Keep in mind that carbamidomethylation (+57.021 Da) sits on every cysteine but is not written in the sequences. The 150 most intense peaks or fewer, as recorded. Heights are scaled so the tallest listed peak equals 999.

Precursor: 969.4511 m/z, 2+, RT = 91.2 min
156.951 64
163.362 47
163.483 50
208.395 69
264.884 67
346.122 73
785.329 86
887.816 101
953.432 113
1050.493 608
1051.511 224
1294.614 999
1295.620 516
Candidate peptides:
#1 ANTEDLPFPPASSSDSFR - 0.60
Assigned peaks: 785.329 (y7), 953.432 (y9), 1050.493 (y10), 1294.614 (y12), 346.122 (TED internal), 1295.620 (y12 isotope)

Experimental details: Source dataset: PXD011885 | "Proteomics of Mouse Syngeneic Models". Taxonomy: Mus musculus. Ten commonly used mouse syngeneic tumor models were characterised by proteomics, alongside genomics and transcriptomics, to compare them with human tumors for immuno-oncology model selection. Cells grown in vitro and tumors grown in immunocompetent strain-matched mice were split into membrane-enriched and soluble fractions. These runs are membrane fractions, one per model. Sample conditions: strain: F9; tumor type: teratocarcinoma; extract: membrane-enriched fraction. Protein cleavage by trypsin. Note that the data were acquired on Q Exactive with HCD fragmentation.